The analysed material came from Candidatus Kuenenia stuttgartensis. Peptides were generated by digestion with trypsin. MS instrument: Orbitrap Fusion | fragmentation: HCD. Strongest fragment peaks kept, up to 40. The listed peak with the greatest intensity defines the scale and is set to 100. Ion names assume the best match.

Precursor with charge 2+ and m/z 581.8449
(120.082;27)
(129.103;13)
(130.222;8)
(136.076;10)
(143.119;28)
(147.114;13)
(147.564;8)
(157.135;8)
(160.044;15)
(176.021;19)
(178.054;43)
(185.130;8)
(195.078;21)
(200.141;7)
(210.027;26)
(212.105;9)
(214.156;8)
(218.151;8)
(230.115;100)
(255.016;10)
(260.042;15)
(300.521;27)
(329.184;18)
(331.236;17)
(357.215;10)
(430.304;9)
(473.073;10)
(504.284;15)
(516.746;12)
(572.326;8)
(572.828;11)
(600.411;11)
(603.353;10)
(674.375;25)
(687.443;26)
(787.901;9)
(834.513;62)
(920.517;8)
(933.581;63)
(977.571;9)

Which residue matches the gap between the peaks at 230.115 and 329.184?
Observed 99.069, residue mass 99.068, matched to valine (V).

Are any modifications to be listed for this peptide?
No, nothing to report.

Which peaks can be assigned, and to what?
y1 +K (147.114), y2 +A (218.151), y3 +I (331.236), y4 +V (430.304), y6 +GL (600.411), y7 +S (687.443), y8 +F (834.513), y9 +V (933.581), b2 +TQ (230.115), b3 +V (329.184), y1-18 (129.103), y2-18 (200.141), b2-18 (212.105), int IA-28 (157.135), int IA (185.130), int SGLV (357.215), immonium F (120.082)

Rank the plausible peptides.
TQVFSGLVIAK (confidence 99%)

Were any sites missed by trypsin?
None present.

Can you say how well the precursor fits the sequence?
Theoretical m/z = 581.8452, thus error = -0.4 ppm.

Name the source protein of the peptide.
Large ribosomal subunit protein bL19 (RPL19, Q1Q245, Kuenenia stuttgartiensis), residues 44 to 54.